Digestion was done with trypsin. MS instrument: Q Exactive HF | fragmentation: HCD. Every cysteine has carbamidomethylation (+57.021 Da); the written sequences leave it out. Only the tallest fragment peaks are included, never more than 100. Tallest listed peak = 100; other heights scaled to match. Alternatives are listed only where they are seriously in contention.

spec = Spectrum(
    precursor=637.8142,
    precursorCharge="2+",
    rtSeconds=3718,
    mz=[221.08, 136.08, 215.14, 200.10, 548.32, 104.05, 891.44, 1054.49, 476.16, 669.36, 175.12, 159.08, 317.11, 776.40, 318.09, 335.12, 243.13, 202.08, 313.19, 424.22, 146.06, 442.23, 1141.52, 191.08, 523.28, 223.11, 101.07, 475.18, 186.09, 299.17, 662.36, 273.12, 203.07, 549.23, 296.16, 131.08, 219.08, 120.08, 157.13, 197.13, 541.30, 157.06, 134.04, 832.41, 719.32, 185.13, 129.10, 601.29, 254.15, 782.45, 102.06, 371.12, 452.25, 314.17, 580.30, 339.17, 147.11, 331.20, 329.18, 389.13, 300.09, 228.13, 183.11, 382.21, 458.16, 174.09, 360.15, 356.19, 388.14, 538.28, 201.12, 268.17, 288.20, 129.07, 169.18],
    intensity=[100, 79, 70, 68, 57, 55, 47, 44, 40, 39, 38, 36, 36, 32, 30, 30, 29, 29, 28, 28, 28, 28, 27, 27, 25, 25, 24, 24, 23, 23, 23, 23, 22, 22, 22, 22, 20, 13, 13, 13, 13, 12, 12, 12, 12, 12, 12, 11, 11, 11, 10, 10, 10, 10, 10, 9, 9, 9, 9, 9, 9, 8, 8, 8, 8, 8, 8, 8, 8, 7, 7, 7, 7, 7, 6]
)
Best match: EIAQVGAISANSD
Probability correct: 0.99
Other candidates: none in contention
Modified residues: none | Formula: C52H87N15O22 | Theoretical neutral mass: 1273.6150 Da | Explained intensity: 44% | Backbone bonds with an ion: 9 of 12 | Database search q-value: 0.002 | Precursor neutral mass: 1273.614 Da | Specificity: one end was not made by the enzyme
Identified fragments:
* 134.04 = y1
* 221.08 = y2
* 335.12 = y3
* 243.13 = b2
* 314.17 = b3
* 442.23 = b4
* 541.30 = b5
* 669.36 = b7
* 782.45 = b8
* 203.07 = y2-H2O
* 317.11 = y3-H2O
* 318.09 = y3-NH3
* 388.14 = y4-H2O
* 389.13 = y4-NH3
* 475.18 = y5-H2O
* 476.16 = y5-NH3
* 296.16 = b3-H2O
* 424.22 = b4-H2O
* 523.28 = b5-H2O
* 580.30 = b6-H2O
* 102.06 = a1
* 215.14 = a2
* 228.13 = int(VGA)
* 273.12 = int(SAN)
* 299.17 = int(AQV)
* 313.19 = int(IAQ)
* 329.18 = int(GAIS)
* 356.19 = int(AQVG)
* 360.15 = int(SANS)
* 101.07 = Q immonium